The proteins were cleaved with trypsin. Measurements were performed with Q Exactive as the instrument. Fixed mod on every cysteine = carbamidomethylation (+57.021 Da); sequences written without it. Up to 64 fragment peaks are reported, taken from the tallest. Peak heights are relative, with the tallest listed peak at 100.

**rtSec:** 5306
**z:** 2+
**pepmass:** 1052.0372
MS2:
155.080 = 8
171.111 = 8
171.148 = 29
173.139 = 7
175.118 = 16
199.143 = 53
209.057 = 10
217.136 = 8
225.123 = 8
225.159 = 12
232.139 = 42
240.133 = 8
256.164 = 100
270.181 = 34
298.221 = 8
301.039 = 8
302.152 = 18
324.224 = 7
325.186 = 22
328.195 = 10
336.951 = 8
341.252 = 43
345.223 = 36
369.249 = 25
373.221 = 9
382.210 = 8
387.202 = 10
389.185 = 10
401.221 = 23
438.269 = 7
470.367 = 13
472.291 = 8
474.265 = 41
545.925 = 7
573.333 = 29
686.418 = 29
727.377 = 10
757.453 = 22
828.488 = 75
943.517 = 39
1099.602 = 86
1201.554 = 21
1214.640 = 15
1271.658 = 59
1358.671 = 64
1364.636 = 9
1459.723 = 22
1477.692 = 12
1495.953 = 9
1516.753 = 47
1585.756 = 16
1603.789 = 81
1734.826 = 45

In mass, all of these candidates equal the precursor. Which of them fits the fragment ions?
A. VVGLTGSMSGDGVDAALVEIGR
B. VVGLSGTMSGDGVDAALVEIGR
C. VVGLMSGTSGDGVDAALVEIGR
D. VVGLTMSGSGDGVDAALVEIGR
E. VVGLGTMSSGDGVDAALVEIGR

(C)

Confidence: near certain, 99%
Fragment matches:
  256.16 b3
  1099.60 y11
  1603.79 y17
  828.49 y8
  1358.67 y14
  1271.66 y13
  199.14 b2
  1516.75 y16
  1734.83 y18
  341.25 a4
  232.14 y2
  474.27 y4
  943.52 y9
  345.22 y3
  270.18 int(VGL)
  686.42 y6
  171.15 a2
  573.33 y5
  369.25 b4
  401.22 int(VGLM)
  1459.72 y15
  757.45 y7
  302.15 int(GLM)
  1585.76 y17-H2O
  175.12 y1
  1214.64 y12
  727.38 b8-H2O
  389.19 int(GLMS)
  328.20 y3-NH3
  171.11 int(GL)